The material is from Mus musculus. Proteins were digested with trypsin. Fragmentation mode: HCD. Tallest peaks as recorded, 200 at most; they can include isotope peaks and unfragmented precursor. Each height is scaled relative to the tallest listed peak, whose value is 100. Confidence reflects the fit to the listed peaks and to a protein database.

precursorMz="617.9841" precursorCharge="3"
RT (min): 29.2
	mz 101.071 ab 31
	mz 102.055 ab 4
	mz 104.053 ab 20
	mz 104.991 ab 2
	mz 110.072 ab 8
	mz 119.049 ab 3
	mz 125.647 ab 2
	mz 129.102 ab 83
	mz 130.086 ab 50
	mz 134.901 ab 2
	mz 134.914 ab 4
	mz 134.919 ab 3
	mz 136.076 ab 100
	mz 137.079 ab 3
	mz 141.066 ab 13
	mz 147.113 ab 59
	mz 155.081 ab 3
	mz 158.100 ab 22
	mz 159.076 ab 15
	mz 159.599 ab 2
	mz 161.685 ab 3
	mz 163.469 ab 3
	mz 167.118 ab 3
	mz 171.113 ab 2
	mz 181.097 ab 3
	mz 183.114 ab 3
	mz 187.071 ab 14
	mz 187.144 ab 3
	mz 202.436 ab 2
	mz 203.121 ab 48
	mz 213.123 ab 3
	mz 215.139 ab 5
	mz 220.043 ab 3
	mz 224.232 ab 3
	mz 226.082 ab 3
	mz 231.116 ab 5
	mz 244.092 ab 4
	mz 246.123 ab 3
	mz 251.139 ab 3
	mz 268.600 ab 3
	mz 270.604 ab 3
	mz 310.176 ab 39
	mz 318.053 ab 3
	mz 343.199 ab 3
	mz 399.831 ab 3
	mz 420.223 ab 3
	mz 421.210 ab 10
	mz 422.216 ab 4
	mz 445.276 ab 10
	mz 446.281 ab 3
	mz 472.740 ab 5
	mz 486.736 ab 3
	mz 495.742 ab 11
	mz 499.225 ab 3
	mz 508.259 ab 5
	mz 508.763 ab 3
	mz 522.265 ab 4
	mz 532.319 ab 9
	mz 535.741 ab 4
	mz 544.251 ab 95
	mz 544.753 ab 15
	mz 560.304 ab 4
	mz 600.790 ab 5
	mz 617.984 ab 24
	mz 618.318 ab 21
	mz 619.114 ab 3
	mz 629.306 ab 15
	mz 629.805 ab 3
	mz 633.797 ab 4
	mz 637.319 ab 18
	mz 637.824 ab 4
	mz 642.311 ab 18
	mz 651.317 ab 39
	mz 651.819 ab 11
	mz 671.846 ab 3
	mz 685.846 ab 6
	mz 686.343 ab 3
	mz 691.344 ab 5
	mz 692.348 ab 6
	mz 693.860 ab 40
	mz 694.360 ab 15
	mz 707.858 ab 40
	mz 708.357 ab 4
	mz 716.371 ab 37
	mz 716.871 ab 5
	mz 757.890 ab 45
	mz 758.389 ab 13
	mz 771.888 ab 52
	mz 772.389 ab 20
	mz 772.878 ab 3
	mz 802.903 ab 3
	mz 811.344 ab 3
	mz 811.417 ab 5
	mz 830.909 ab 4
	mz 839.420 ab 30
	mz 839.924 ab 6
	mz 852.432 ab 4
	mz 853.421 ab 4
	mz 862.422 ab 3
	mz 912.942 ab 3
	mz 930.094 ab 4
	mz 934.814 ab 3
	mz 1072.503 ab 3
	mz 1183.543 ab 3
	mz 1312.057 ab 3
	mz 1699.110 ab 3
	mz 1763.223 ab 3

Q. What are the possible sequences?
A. MVGENRREDITLQYK
Confidence in the match: secure

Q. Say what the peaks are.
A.
immonium Y: 136.08
b9(2+): 544.25
y1-H2O: 129.10
y1: 147.11
b13(2+): 771.89
y1-NH3: 130.09
a2: 203.12
b12(2+): 707.86
y2: 310.18
b11(2+): 651.32
immonium Q: 101.07
prec(3+): 617.98
prec(3+) iso1: 618.32
immonium M: 104.05
b13(2+) iso1: 772.39
b11-H2O(2+): 642.31
b9(2+) iso1: 544.75
GE-CO internal: 159.08
GE internal: 187.07
b11(2+) iso1: 651.82
y3-NH3: 421.21
y13(2+): 811.42
b2: 231.12
b10(2+): 600.79
IT internal: 215.14
immonium E: 102.06
y3-NH3 iso1: 422.22
b9-NH3(2+): 535.74
b12(2+) iso1: 708.36
EN internal: 244.09
y14-NH3(2+): 852.43
b14(2+): 853.42
b8(2+): 486.74
IT-CO internal: 187.14
y3-H2O: 420.22
immonium Y iso1: 137.08
y13-NH3(2+): 802.90
b10-NH3: 1183.54
EN-H2O internal: 226.08
TLQ internal: 343.20

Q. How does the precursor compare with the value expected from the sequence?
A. Against the calculated m/z of 617.9842, the error is -0.2 ppm.

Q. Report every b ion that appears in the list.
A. b2, b8, b9, b10, b11, b12, b13 and b14.

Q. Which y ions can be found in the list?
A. y1, y2 and y13.